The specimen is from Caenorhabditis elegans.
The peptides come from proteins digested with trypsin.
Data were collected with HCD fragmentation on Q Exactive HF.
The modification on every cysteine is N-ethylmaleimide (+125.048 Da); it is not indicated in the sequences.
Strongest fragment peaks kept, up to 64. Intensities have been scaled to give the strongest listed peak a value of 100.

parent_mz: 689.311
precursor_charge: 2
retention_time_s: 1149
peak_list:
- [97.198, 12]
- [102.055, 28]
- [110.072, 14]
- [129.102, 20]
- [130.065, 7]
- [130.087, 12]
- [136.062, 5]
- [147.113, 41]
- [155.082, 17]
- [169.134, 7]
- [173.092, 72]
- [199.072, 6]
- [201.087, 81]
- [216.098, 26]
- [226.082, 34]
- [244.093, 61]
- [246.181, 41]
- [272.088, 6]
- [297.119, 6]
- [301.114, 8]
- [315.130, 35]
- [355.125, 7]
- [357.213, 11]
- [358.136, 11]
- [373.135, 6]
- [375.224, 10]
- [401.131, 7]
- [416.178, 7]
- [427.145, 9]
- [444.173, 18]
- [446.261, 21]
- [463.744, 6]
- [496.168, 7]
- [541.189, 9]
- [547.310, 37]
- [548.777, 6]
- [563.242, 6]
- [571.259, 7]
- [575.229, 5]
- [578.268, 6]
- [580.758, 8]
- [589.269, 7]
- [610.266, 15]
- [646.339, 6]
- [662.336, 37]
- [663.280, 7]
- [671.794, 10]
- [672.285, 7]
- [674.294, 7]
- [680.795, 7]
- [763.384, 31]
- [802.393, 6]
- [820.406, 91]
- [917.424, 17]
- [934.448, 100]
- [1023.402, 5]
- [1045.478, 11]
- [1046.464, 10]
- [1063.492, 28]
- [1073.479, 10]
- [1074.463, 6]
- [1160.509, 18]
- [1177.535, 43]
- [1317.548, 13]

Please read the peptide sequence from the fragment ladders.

Neutral precursor mass: 1376.607 Da, from m/z 689.311 at charge 2+.

For the y series, read from the C-terminus and start from water plus a proton (19.018):
y1 147.113: +128.095 = K
y2 246.181: +99.068 = V
y3 375.224: +129.043 = E
y4 446.261: +71.037 = A
y5 547.310: +101.049 = T
y6 662.336: +115.026 = D
y7 763.384: +101.048 = T
y8 820.406: +57.022 = G
y9 934.448: +114.042 = N
y10 1063.492: +129.044 = E
y11 1177.535: +114.043 = N
Step from the final y ion to the whole peptide (MH+): 200.08 = tentatively A + E, order unknown

b series (read from the N-terminus; start 1.007, a proton):
b2 201.087: +200.080 = tentatively A + E, order unknown
b3 315.130: +114.043 = N
b4 444.173: +129.043 = E

Putting the steps together: [gap 200.080]NENGTDTAEVK. This is not a full sequence.

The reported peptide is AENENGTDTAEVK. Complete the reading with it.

- AE: calculated 200.080, observed 200.080
Its calculated mass is 1376.606 Da, and the precursor gives 1376.607.

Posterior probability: 99%
Peak identities: 102.06 (imm(E)), 129.10 (y1-H2O), 130.09 (y1-NH3), 147.11 (y1), 173.09 (a2), 201.09 (b2), 216.10 (int(EN-CO)), 226.08 (int(EN-H2O)), 244.09 (int(EN)), 246.18 (y2), 297.12 (b3-H2O), 301.11 (int(ENG)), 315.13 (b3), 355.13 (int(ENE-H2O)), 357.21 (y3-H2O), 358.14 (int(NEN)), 373.14 (int(ENE)), 375.22 (y3), 416.18 (a4), 427.15 (b4-NH3), 444.17 (b4), 446.26 (y4), 541.19 (b5-NH3), 547.31 (y5), 580.76 (y11-NH3++), 589.27 (y11++), 662.34 (y6), 680.80 (prec-NH3++), 763.38 (y7), 802.39 (y8-H2O), 820.41 (y8), 917.42 (y9-NH3), 934.45 (y9), 1045.48 (y10-H2O), 1046.46 (y10-NH3), 1063.49 (y10), 1160.51 (y11-NH3), 1177.54 (y11)